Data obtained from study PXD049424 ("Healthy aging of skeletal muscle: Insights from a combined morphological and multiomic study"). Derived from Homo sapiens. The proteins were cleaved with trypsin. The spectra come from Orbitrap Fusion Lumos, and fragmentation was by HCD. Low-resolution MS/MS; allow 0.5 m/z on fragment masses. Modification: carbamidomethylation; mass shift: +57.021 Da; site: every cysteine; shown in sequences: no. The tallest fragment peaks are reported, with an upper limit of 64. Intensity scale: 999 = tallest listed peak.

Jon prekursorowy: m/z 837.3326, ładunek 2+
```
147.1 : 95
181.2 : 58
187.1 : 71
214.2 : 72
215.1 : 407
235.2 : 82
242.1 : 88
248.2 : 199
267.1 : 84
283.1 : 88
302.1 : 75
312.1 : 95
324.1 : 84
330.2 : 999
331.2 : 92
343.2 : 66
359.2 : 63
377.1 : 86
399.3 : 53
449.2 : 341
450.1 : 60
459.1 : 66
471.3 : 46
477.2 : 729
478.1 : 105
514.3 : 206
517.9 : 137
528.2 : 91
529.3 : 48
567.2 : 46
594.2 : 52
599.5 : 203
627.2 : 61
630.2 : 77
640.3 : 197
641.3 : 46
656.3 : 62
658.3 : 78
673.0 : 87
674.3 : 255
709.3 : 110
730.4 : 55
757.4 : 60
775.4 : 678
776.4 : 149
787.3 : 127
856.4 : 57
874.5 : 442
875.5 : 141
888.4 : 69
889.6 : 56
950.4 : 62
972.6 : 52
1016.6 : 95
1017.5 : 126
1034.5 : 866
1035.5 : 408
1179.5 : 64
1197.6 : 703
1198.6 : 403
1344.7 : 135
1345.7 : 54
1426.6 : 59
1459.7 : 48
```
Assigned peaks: 147.1 is y1, 187.1 is a2, 215.1 is b2, 248.2 is y2, 302.1 is a3, 312.1 is b3-H2O, 330.2 is b3, 359.2 is y3-H2O, 377.1 is y3, 449.2 is a4, 459.1 is b4-H2O, 477.2 is b4, 478.1 is b4 isotope, 514.3 is y4, 517.9 is y8^2+, 599.5 is y9^2+, 640.3 is b5, 641.3 is b5 isotope, 656.3 is y5-H2O, 673.0 is y10^2+, 674.3 is y5, 730.4 is y11^2+, 757.4 is y6-H2O, 775.4 is y6, 776.4 is y6 isotope, 856.4 is y7-H2O, 874.5 is y7, 875.5 is y7 isotope, 1016.6 is y8-H2O, 1017.5 is y8-NH3, 1034.5 is y8, 1035.5 is y8 isotope, 1179.5 is y9-H2O, 1197.6 is y9, 1198.6 is y9 isotope, 1344.7 is y10, 1345.7 is y10 isotope, 1426.6 is b11, 1459.7 is y11
Peptide call: [Formyl]-GEDFYCVTCHETK
Probability correct: 90%
Mods: formylation on the N-terminus; Elemental formula: C70H100N18O26S2; Theoretical neutral mass: 1672.6498 Da; Precursor mass error: +0.5 ppm; Bonds covered: 11 of 12; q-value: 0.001; Measured neutral mass: 1672.651 Da